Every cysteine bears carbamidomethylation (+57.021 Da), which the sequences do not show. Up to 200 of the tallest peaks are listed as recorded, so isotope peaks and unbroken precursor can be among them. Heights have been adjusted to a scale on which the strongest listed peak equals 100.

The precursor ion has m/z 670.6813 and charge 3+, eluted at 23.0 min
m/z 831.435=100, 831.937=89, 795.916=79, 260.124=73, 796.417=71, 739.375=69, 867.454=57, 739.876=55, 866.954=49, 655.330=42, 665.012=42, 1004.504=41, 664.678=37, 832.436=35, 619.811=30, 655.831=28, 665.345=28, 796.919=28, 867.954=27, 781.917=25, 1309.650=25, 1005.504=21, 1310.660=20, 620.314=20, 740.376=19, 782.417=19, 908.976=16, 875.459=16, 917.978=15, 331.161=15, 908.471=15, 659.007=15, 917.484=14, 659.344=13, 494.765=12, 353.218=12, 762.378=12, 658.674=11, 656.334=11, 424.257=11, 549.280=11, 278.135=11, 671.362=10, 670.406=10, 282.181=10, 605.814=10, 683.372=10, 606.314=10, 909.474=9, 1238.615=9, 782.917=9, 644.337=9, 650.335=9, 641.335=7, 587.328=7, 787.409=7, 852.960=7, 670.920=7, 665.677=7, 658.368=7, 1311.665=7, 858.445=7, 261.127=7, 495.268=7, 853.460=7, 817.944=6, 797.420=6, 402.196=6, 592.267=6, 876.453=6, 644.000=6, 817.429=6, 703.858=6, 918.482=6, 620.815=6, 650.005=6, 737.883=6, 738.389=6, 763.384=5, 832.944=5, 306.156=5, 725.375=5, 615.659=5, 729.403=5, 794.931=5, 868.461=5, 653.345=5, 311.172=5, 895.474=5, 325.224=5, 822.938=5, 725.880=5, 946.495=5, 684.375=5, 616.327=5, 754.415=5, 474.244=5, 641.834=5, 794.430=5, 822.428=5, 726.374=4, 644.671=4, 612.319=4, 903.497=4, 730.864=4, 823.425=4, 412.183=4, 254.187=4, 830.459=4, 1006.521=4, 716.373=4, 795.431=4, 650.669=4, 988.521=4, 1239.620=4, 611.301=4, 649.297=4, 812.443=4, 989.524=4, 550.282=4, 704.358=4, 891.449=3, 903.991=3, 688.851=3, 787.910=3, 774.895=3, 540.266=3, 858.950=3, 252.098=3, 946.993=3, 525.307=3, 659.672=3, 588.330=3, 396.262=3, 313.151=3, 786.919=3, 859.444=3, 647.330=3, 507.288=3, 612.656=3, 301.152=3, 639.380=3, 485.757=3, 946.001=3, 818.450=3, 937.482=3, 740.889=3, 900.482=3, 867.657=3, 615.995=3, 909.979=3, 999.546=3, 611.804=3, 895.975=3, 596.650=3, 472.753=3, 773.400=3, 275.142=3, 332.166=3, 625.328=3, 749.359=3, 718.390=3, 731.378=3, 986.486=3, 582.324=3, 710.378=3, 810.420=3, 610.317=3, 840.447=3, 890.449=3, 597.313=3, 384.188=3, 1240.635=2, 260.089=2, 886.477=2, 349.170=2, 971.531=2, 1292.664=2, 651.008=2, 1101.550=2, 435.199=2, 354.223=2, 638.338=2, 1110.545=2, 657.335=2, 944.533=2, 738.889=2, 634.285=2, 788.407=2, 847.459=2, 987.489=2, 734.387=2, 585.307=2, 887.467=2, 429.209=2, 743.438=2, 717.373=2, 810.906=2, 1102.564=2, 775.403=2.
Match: KDGQYGLIEPHAPAIAATGT - 0.99
Mods: none; Calculated monoisotopic mass: 2009.0218 Da; Intensity explained: 73%; Cleavages seen: 16 of 19; Measured neutral mass: 2009.022 Da; Order taken from the database: K1-G3, G19-T20
Fragment annotation:
260.12 y(3)-H2O+
261.13 y(3)-H2O+ isotope
278.14 y(3)+
282.18 PAI internal
301.15 b(3)+
306.16 PHA internal
331.16 y(4)-H2O+
332.17 y(4)-H2O+ isotope
349.17 y(4)+
353.22 APAI internal
354.22 APAI internal isotope
402.20 y(5)-H2O+
412.18 b(4)-NH3+
424.26 PAIAA internal
429.21 b(4)+
435.20 EPHA internal
474.24 PHAPA internal
494.77 y(11)-H2O++
495.27 y(11)-H2O++ isotope
587.33 PHAPAI internal
588.33 PHAPAI internal isotope
592.27 b(5)+
611.30 b(11)-NH3++
611.80 b(11)-NH3++ isotope
619.81 b(11)++
620.31 b(11)++ isotope
620.82 b(11)++ 2nd isotope
649.30 b(6)+
655.33 b(12)++
655.83 b(12)++ isotope
656.33 b(12)++ 2nd isotope
664.68 p-H2O+++
665.01 p-H2O+++ isotope
665.35 p-H2O+++ 2nd isotope
665.68 p-H2O+++ 3rd isotope
683.37 y(8)-H2O+
684.38 y(8)-H2O+ isotope
703.86 b(13)++
704.36 b(13)++ isotope
730.86 b(14)-NH3++
734.39 a(7)+
739.38 b(14)++
739.88 b(14)++ isotope
740.38 b(14)++ 2nd isotope
754.42 y(9)-H2O+
762.38 b(7)+
763.38 b(7)+ isotope
786.92 b(15)-H2O++
787.41 b(15)-NH3++
787.91 b(15)-NH3++ isotope
788.41 b(15)-NH3++ 2nd isotope
795.92 b(15)++
796.42 b(15)++ isotope
796.92 b(15)++ 2nd isotope
797.42 b(15)++ 3rd isotope
822.43 b(16)-H2O++
831.44 b(16)++
831.94 b(16)++ isotope
832.44 b(16)++ 2nd isotope
832.94 b(16)++ 3rd isotope
866.95 b(17)++
867.45 b(17)++ isotope
867.95 b(17)++ 2nd isotope
868.46 b(17)++ 3rd isotope
875.46 b(8)+
908.47 b(18)-H2O++
908.98 b(18)-H2O++ isotope
909.47 b(18)-H2O++ 2nd isotope
909.98 b(18)-H2O++ 3rd isotope
917.48 b(18)++
917.98 b(18)++ isotope
918.48 b(18)++ 2nd isotope
937.48 b(19)-NH3++
986.49 b(9)-H2O+
987.49 b(9)-H2O+ isotope
988.52 y(11)-H2O+
989.52 y(11)-H2O+ isotope
1004.50 b(9)+
1005.50 b(9)+ isotope
1101.55 b(10)+
1238.62 b(11)+
1239.62 b(11)+ isotope
1309.65 b(12)+
1310.66 b(12)+ isotope
1311.67 b(12)+ 2nd isotope

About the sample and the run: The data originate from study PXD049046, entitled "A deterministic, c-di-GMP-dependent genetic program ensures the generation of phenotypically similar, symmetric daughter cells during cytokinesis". organism=Myxococcus xanthus. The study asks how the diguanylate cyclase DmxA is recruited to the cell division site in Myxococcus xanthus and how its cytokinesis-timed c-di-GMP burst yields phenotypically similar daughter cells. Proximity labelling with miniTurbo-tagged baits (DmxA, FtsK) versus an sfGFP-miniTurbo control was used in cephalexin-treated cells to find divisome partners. Conditions of this sample: material: cells; treatment: biotin 100 µM and cephalexin 35 µg/ml; time: 4 h; medium: 1% CTT liquid medium; extract: streptavidin enrichment of biotinylated proteins, on-bead tryptic digest. The sample was digested using trypsin. Fragmentation was carried out by HCD, with Orbitrap Exploris 480 as the instrument.